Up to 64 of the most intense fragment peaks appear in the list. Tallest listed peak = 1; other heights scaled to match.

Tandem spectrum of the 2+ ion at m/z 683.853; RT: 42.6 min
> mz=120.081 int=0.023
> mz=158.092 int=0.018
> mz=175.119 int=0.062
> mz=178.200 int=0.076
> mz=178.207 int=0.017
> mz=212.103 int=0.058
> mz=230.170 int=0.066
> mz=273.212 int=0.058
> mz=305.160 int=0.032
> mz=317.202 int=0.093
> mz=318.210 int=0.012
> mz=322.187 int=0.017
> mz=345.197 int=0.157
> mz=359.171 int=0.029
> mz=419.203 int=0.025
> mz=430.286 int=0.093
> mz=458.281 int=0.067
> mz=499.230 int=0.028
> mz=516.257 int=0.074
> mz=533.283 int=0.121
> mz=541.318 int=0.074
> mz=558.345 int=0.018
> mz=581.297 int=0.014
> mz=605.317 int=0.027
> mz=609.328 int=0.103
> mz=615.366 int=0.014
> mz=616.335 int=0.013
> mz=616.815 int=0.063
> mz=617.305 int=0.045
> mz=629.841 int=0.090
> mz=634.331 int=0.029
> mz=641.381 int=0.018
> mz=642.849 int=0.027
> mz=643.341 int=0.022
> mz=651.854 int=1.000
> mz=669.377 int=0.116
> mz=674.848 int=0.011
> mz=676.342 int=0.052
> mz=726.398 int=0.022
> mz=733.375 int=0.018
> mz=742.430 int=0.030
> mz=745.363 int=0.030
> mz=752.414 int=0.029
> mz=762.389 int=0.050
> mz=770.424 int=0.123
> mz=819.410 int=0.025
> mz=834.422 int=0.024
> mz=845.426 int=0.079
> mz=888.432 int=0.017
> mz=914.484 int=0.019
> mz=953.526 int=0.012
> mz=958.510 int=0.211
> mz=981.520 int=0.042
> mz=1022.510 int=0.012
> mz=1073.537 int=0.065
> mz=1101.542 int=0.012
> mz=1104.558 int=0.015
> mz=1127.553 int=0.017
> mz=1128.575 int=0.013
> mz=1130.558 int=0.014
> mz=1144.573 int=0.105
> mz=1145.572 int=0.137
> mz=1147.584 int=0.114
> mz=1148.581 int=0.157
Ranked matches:
* (+229.16)-DLM(+15.99)QTPNFR - confident
Modifications: a TMT 6/10/11-plex tag on the N-terminus and oxidation on M3
Monoisotopic mass: 1365.6914 Da
Intensity explained: 65%
Organism: Mus musculus
Peak identities:
> mz=120.081 int=0.023 Imm-F
> mz=158.092 int=0.018 y1-NH3+
> mz=175.119 int=0.062 y1+
> mz=178.200 int=0.076 n/a
> mz=178.207 int=0.017 n/a
> mz=212.103 int=0.058 n/a
> mz=230.170 int=0.066 whole tag
> mz=273.212 int=0.058 n/a
> mz=305.160 int=0.032 y2-NH3+
> mz=317.202 int=0.093 a1+
> mz=318.210 int=0.012 n/a
> mz=322.187 int=0.017 y2+
> mz=345.197 int=0.157 b1+
> mz=359.171 int=0.029 int. PNF
> mz=419.203 int=0.025 y3-NH3+
> mz=430.286 int=0.093 a2+
> mz=458.281 int=0.067 b2+
> mz=499.230 int=0.028 n/a
> mz=516.257 int=0.074 y4-NH3+
> mz=533.283 int=0.121 y4+
> mz=541.318 int=0.074 b3-CH4SO+
> mz=558.345 int=0.018 n/a
> mz=581.297 int=0.014 n/a
> mz=605.317 int=0.027 b3+
> mz=609.328 int=0.103 n/a
> mz=615.366 int=0.014 n/a
> mz=616.335 int=0.013 n/a
> mz=616.815 int=0.063 n/a
> mz=617.305 int=0.045 y5-NH3+
> mz=629.841 int=0.090 n/a
> mz=634.331 int=0.029 y5+
> mz=641.381 int=0.018 n/a
> mz=642.849 int=0.027 n/a
> mz=643.341 int=0.022 n/a
> mz=651.854 int=1.000 precursor-CH4SO++
> mz=669.377 int=0.116 b4-CH4SO+
> mz=674.848 int=0.011 precursor-H2O++
> mz=676.342 int=0.052 n/a
> mz=726.398 int=0.022 n/a
> mz=733.375 int=0.018 b4+
> mz=742.430 int=0.030 n/a
> mz=745.363 int=0.030 y6-NH3+
> mz=752.414 int=0.029 n/a
> mz=762.389 int=0.050 y6+
> mz=770.424 int=0.123 b5-CH4SO+
> mz=819.410 int=0.025 n/a
> mz=834.422 int=0.024 b5+
> mz=845.426 int=0.079 y7-CH4SO+
> mz=888.432 int=0.017 n/a
> mz=914.484 int=0.019 n/a
> mz=953.526 int=0.012 n/a
> mz=958.510 int=0.211 y8-CH4SO+
> mz=981.520 int=0.042 b7-CH4SO+
> mz=1022.510 int=0.012 y8+
> mz=1073.537 int=0.065 n/a
> mz=1101.542 int=0.012 n/a
> mz=1104.558 int=0.015 n/a
> mz=1127.553 int=0.017 n/a
> mz=1128.575 int=0.013 n/a
> mz=1130.558 int=0.014 n/a
> mz=1144.573 int=0.105 n/a
> mz=1145.572 int=0.137 n/a
> mz=1147.584 int=0.114 n/a
> mz=1148.581 int=0.157 n/a

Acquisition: Taxon: Mus musculus. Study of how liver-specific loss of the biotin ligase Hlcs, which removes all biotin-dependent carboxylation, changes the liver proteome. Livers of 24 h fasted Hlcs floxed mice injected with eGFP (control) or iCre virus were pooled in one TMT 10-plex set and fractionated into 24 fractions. The sample: run type: fraction series; material: liver; genotype: Hlcs floxed; time: 24 h fasted; tmt mix: eGFP-injected control and iCre-injected Hlcs liver knockout; fraction: 16. Digestion was done with trypsin. For these measurements the instrument was Orbitrap Fusion Lumos and fragmentation was done by HCD.